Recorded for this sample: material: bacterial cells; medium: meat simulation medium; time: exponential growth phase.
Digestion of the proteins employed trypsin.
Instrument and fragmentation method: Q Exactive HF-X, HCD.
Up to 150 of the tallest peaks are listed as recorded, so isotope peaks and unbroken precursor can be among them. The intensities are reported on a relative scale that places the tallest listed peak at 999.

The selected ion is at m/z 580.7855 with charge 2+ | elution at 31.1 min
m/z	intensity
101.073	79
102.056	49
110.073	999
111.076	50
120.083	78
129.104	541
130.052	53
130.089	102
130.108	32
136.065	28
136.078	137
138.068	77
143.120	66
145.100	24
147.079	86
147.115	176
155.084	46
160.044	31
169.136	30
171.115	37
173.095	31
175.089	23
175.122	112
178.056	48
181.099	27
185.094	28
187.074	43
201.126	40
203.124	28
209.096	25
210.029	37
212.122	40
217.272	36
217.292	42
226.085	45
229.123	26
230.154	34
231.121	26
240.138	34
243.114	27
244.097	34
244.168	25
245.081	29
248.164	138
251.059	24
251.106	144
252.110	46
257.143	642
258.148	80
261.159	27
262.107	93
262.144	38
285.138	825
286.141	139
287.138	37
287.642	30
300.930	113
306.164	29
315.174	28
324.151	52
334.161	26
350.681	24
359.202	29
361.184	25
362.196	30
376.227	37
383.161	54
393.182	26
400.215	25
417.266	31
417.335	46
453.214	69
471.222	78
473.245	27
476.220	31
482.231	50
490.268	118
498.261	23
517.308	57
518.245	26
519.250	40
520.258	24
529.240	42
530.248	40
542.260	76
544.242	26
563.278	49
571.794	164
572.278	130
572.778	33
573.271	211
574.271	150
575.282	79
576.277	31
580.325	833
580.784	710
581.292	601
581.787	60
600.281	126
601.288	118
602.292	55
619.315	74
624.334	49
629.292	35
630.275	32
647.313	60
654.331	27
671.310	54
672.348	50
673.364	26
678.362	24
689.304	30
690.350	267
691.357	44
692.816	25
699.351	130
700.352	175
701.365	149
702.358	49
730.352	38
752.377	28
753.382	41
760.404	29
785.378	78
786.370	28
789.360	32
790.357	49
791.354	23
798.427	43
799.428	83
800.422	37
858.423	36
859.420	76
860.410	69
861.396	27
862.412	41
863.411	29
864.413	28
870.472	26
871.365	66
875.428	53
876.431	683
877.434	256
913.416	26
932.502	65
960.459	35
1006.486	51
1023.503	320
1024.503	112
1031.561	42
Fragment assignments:
ion	m/z
y1 +K	147.115
y2 +T	248.164
y3 +Q	376.227
y4 +N	490.268
y5 +E	619.315
y6 +A	690.350
y7 +W	876.431
y8 +F	1023.503
b2 +HF	285.138
b3 +W	471.222
b4 +A	542.260
b7 +ENQ	913.416
y1-H2O	129.104
y1-NH3	130.089
y2-H2O	230.154
y4-NH3	473.245
y7-H2O	858.423
b3-H2O	453.214
a2	257.143
precursor-NH3^2	572.278
precursor^2	580.784
internal-EN-H2O	226.085
internal-NQ	243.114
internal-EN	244.097
internal-FW-CO	306.164
internal-FW	334.161
Imm-Q	101.073
Imm-E	102.056
Imm-H	110.073
Imm-F	120.083
Imm-H isotope	111.076
y1-H2O isotope	130.108
a2 isotope	258.148
b2 isotope	286.141
precursor-NH3^2 isotope	572.778
precursor^2 isotope	581.292
y6 isotope	691.357
y7 isotope	877.434
y8 isotope	1024.503
Best candidate: HFWAENQTK (secure, 99%)
Molecular formula: C53H73N15O15 | Theoretical neutral mass: 1159.5411 Da | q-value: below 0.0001 | Order not fixed by the main ion series: none